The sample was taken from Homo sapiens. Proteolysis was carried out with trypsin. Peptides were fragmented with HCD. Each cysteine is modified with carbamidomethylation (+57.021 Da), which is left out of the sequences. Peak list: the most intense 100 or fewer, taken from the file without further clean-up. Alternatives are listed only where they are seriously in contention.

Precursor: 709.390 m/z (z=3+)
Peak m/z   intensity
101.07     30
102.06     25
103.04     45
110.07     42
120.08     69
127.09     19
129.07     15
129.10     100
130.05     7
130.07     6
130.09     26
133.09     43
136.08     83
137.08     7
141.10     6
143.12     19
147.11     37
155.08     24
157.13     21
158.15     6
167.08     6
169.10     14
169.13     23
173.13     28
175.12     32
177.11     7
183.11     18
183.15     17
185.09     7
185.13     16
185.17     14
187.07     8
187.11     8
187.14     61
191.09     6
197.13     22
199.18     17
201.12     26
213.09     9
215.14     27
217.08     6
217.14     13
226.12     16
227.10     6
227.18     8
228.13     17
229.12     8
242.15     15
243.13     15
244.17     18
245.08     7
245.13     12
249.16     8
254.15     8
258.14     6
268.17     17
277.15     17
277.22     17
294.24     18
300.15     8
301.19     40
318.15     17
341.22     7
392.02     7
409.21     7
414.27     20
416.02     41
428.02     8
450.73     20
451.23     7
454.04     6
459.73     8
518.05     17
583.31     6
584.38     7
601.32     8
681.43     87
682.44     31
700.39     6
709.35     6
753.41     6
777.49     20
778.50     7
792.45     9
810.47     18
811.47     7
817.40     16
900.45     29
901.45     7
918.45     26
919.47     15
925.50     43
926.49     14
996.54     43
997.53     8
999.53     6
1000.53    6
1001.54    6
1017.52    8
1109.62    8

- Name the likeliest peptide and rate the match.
  M[Oxidation]AVKELETVLADEPGLLGPK - 90%

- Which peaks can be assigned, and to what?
  * 102.06 = imm. E
* 129.10 = y1-H2O
* 130.09 = y1-NH3
* 147.11 = y1
* 155.08 = b2-CH4SO
* 191.09 = a2
* 244.17 = y2
* 254.15 = b3-CH4SO
* 268.17 = internal PGL
* 300.15 = internal LAD
* 301.19 = y3
* 318.15 = b3
* 341.22 = y7++
* 409.21 = b7++
* 414.27 = y4
* 450.73 = b8-H2O++
* 451.23 = b8-H2O++ iso1
* 459.73 = b8++
* 584.38 = y6
* 601.32 = b11++
* 681.43 = y7
* 682.44 = y7 iso1
* 753.41 = b7-CH4SO
* 810.47 = y8
* 811.47 = y8 iso1
* 817.40 = b7
* 900.45 = b8-H2O
* 901.45 = b8-H2O iso1
* 918.45 = b8
* 925.50 = y9
* 996.54 = y10
* 999.53 = b9-H2O
* 1017.52 = b9
* 1109.62 = y11